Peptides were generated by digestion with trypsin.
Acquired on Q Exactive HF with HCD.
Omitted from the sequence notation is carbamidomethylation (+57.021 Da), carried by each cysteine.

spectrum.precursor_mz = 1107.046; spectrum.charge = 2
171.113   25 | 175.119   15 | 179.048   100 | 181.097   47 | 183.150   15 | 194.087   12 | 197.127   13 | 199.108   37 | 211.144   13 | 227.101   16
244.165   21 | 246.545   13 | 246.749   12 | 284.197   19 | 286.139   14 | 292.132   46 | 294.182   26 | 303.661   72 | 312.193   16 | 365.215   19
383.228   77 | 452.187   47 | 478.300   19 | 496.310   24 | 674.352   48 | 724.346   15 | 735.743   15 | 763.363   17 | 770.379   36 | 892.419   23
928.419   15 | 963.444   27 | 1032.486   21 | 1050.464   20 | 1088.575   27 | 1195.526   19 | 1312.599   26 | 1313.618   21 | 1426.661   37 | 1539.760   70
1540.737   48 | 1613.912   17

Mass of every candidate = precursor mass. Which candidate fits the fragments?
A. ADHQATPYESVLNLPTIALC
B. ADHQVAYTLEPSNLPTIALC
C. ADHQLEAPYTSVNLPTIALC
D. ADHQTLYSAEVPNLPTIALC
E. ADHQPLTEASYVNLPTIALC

Which one? E, ADHQPLTEASYVNLPTIALC. Matches among the b and y ions: 8 for A, 8 for B, 8 for C, 8 for D and 12 for E.

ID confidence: 99%
Peak assignments:
171.113	internal-PT-CO
179.048	y1
181.097	internal-PT-H2O
183.150	internal-PL-CO
199.108	internal-PT
211.144	internal-PL
292.132	y2
294.182	internal-PLT-H2O
312.193	internal-PLT
383.228	internal-PTIA
452.187	b4
496.310	internal-PTIAL
674.352	y6
763.363	b7
770.379	b14++
892.419	b8
963.444	b9
1032.486	b10-H2O
1050.464	b10
1195.526	b11-H2O
1312.599	b12
1426.661	b13
1539.760	b14